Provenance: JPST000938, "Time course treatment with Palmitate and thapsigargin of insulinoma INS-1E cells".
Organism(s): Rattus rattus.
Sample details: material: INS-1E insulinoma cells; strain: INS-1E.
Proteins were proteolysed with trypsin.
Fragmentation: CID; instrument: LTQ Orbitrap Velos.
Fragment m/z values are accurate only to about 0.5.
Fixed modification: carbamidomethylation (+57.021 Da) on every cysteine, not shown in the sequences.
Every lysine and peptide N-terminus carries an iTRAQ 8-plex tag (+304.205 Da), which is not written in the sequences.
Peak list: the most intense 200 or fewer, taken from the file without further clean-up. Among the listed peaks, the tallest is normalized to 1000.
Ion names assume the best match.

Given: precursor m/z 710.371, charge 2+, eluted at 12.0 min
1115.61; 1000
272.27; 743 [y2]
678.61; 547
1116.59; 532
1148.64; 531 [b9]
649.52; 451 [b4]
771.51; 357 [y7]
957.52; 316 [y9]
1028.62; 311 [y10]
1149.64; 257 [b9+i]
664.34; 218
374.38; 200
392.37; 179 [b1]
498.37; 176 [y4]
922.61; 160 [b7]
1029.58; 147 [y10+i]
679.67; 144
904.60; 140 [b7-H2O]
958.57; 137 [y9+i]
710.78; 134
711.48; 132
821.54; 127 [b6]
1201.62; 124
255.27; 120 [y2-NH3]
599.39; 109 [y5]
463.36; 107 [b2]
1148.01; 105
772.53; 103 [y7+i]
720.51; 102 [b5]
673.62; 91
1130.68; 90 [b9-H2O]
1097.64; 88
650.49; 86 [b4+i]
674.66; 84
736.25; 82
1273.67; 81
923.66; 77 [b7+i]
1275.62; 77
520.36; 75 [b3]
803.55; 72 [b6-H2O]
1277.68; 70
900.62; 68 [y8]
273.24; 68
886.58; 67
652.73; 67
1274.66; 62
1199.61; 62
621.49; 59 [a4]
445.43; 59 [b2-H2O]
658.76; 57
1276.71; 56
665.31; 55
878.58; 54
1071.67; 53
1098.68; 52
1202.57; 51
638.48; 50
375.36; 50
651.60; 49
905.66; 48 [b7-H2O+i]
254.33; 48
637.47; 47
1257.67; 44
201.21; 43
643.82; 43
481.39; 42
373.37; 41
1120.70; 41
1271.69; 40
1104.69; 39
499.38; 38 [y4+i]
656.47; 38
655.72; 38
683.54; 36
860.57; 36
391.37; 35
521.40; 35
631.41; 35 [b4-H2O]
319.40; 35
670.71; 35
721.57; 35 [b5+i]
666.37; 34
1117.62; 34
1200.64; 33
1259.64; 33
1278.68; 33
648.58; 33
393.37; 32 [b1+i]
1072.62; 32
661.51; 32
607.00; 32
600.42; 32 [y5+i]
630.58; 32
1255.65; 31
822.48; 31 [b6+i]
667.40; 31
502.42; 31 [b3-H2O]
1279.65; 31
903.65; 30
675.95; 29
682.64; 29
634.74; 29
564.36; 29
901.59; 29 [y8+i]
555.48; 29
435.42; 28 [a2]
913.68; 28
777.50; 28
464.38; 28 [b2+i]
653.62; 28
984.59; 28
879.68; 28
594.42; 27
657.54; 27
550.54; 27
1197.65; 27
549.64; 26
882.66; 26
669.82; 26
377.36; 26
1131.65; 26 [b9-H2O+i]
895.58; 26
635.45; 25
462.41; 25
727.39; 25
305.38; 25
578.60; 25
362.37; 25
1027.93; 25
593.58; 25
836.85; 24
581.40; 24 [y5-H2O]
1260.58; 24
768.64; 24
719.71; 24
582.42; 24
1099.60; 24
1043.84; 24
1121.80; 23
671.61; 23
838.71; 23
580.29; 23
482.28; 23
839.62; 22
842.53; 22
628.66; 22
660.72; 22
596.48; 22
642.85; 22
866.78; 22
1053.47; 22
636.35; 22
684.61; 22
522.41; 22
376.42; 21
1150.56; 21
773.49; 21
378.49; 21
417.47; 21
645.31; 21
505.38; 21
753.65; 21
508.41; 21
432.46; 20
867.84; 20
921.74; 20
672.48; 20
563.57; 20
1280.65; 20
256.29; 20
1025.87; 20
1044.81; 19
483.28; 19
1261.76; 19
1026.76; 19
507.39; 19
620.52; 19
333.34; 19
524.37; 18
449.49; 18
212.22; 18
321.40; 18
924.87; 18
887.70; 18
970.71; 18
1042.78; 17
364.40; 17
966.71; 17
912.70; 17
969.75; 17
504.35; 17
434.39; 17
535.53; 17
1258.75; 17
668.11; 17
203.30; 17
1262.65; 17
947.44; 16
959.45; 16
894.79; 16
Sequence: SAGEATTPEPR (prob. 0.99)
Modified residues: only the fixed ones
Formula: C52[13C]7H98N17[15N]O22
Theoretical neutral mass: 1418.7308 Da
Explained intensity: 42%
Backbone bonds with an ion: 8 of 10
From protein: Wolframin (Wfs1, Q9JLT5)
Residues: 55-65
Measured neutral mass: 1418.727 Da